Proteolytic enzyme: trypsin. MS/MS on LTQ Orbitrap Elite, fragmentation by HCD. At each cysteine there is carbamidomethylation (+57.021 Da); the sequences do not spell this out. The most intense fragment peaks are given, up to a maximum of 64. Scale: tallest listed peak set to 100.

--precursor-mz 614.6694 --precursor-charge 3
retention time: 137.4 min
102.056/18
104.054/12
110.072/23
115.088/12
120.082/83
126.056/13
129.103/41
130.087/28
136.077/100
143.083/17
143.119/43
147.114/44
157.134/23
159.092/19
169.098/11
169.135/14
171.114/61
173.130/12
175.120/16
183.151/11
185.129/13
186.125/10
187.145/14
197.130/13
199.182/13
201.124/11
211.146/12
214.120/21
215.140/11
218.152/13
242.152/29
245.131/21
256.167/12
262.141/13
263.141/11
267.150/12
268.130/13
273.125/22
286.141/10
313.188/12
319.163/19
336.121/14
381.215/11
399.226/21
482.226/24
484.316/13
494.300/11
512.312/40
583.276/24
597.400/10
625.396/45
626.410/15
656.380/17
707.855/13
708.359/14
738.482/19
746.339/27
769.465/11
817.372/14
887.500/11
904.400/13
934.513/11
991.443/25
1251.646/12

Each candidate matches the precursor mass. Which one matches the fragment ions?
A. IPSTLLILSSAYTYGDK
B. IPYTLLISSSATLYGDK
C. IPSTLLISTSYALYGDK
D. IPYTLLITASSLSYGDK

A - IPSTLLILSSAYTYGDK.

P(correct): 0.99
Peak annotations:
136.077 Imm-Y
625.396 b6
147.114 y1
129.103 y1-H2O
512.312 b5
130.087 y1-NH3
746.339 y6
991.443 y9
583.276 y5
482.226 y4
399.226 b4
319.163 y3
738.482 b7
817.372 y7
336.121 int YGD
262.141 y2
484.316 a5
268.130 int PST-H2O
211.146 b2
183.151 a2
494.300 b5-H2O
381.215 b4-H2O
597.400 a6
286.141 int PST
Looks chimeric with: VAAAIYGDFYLHSTIAK/3 at m/z 614.00, with b2 171.114, y2 218.152, b3 242.152, b4 313.188, y6 656.380, y7 769.465, y11 1251.646